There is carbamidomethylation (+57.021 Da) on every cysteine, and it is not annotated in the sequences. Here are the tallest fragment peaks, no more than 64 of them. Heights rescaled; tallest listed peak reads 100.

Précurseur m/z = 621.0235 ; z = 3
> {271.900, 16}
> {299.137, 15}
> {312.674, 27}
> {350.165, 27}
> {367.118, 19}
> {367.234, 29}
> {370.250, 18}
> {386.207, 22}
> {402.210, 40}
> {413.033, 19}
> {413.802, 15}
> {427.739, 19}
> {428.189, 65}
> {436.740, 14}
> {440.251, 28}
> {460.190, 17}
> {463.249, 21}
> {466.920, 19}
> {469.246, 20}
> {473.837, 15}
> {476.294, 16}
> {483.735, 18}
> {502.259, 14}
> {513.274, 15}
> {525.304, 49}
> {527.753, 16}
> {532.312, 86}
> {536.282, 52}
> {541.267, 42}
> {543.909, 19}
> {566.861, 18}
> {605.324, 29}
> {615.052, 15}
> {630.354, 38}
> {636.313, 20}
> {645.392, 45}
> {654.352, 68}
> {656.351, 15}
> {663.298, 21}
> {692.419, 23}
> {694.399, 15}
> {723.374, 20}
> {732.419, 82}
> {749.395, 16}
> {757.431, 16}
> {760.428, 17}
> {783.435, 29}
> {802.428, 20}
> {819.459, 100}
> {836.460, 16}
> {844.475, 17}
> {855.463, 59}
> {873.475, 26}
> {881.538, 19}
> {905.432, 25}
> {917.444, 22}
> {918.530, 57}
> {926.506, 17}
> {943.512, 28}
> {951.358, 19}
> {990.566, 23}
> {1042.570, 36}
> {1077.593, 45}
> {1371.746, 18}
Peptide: IESAGTLLSAVSSIGNLTK
P(correct): 0.90
Elemental formula: C80H141N21O29
Monoisotopic mass: 1860.0204 Da
Share of listed intensity explained: 33%
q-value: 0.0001
Protein: Surface antigen (SAMN05444388_101477, A0A1M5GMC7)
Position in protein: 637-655
Neutral mass: 1860.049 Da
Stretches of unproven order: I1-A10, G15-K19
Identified fragments: 819.459 (y8+), 532.312 (y5+), 732.419 (y7+), 654.352 (b7-H2O+), 918.530 (y9+), 645.392 (y6+), 541.267 (b6-H2O+), 1042.570 (b11+), 943.512 (b10+), 386.207 (int(GNLT)), 802.428 (y8-NH3+), 757.431 (y16-H2O++)

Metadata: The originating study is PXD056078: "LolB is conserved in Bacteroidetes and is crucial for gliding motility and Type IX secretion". Taxon: Flavobacterium johnsoniae. Enzyme: trypsin. MS used: timsTOF Pro.